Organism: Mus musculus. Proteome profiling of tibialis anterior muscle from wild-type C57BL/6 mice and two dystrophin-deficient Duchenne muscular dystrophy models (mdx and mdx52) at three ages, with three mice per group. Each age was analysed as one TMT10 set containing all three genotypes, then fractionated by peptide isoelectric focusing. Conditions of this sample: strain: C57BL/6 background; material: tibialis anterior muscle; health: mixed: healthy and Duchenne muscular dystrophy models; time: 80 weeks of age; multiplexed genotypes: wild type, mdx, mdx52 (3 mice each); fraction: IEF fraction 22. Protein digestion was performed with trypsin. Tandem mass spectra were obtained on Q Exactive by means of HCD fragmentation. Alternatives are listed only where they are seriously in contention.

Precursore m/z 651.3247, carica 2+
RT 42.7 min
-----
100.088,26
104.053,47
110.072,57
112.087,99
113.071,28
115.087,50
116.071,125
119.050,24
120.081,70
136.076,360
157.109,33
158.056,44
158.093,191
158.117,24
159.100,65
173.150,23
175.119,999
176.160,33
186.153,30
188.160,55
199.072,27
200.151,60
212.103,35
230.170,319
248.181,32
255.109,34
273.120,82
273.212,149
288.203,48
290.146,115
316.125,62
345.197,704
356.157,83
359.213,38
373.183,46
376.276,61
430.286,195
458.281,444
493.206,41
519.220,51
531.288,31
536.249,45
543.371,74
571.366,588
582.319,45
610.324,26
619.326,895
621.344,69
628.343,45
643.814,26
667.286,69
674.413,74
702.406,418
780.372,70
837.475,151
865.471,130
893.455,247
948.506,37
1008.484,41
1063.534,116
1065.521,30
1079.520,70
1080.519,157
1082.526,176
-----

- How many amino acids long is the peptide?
  A total of 8 residues.

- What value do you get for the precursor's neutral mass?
  1300.635 Da, the result of (m/z minus 1.00728) times 2.

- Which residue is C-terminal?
  Arginine (R)

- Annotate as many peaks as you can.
  175.119 -> y1 +R, 290.146 -> y2 +D, 345.197 -> b1 +[+229.1629]-D, 458.281 -> b2 +I, 571.366 -> b3 +L, 702.406 -> b4 +M, 865.471 -> b5 +Y, 157.109 -> y1-H2O, 158.093 -> y1-NH3, 273.120 -> y2-NH3, 373.183 -> y3-CH4SO, 536.249 -> y4-CH4SO, 667.286 -> y5-CH4SO, 780.372 -> y6-CH4SO, 893.455 -> y7-CH4SO, 948.506 -> b6-CH4SO, 1063.534 -> b7-CH4SO, 430.286 -> a2, 543.371 -> a3, 674.413 -> a4, 837.475 -> a5, 619.326 -> p-CH4SO++, 104.053 -> M immonium, 112.087 -> R-NH3 immonium, 136.076 -> Y immonium, 230.170 -> intact tag

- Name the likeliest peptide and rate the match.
  [+229.1629]-DILMYM[+15.9949]DR, 0.99